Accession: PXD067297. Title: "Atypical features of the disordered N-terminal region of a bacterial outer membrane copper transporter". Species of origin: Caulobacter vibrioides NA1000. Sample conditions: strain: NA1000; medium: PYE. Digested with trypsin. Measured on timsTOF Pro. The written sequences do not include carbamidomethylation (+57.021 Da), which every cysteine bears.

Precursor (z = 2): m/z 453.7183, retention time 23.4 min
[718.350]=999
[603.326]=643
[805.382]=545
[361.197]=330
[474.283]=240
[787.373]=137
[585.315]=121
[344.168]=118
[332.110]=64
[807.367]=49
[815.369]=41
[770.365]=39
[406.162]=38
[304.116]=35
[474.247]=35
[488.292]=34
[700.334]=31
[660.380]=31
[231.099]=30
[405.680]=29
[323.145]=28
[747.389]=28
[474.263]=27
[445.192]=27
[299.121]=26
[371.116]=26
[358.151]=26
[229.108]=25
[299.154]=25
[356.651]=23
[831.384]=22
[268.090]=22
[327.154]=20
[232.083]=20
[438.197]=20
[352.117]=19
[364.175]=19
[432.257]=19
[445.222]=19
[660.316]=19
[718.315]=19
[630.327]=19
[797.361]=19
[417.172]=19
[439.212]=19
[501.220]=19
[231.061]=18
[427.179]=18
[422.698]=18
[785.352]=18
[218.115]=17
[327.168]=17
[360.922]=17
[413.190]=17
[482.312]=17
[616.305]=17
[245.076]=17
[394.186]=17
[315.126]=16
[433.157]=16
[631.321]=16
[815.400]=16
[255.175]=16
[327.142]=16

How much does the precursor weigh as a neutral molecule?
Computed: 905.422 Da. Method: (m/z − 1.00728) × 2.

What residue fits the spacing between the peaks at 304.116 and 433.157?
Delta = 129.041; match: glutamate (E) (residue mass 129.043).

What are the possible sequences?
TSDEIWR [99%]

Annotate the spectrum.
internal DE at 245.076, b3 at 304.116, internal SDE at 332.110, y2-NH3 at 344.168, y2 at 361.197, y6-H2O²⁺ at 394.186, b4 at 433.157, internal SDEI at 445.192, y3 at 474.283, y4-H2O at 585.315, y4 at 603.326, y5-H2O at 700.334, y5 at 718.350, y6-H2O at 787.373, y6 at 805.382